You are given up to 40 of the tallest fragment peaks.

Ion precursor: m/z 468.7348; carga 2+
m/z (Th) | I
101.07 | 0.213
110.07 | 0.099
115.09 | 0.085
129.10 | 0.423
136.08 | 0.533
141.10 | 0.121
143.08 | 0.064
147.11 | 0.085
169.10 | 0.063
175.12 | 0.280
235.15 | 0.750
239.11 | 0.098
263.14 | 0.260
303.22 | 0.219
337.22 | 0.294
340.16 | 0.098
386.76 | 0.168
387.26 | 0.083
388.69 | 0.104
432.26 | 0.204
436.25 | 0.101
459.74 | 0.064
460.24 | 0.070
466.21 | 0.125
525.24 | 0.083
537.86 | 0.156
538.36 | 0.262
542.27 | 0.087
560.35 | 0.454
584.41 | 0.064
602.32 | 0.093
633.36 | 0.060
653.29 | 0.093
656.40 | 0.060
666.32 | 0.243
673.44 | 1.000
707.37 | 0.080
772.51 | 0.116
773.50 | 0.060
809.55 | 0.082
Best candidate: AAQSLGM[Oxidation]SR (confidence 90%)
Modifications: oxidation on M7
Formula: C36H65N13O14S
Precursor error: +6.0 ppm
Bond coverage: 4 of 8
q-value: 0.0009
Protein match: RNA polymerase sigma factor 54 interaction domain protein (DEACI_1252, A0A8S0W7C9)
Position in protein: 584-592
Taxon: Acididesulfobacillus acetoxydans
Observed mass: 935.455 Da
Peak identities:
m/z 175.12: y1
m/z 666.32: y6
m/z 101.07: immonium Q
m/z 466.21: y4
m/z 388.69: y7-H2O^2
m/z 340.16: b4-H2O
m/z 115.09: a2
m/z 143.08: b2

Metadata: The origin of the sample is Acididesulfobacillus acetoxydans. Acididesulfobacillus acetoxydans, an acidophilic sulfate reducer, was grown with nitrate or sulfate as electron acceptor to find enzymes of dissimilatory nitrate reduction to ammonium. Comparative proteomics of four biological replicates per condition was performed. Sample details: strain: DSM 29876; material: cells; medium: anoxic basal medium with glycerol and yeast extract; time: mid-exponential phase; treatment: sulfate as electron acceptor (20 mM sulfate). Protein cleavage by trypsin. Setup: Orbitrap Exploris 480, HCD.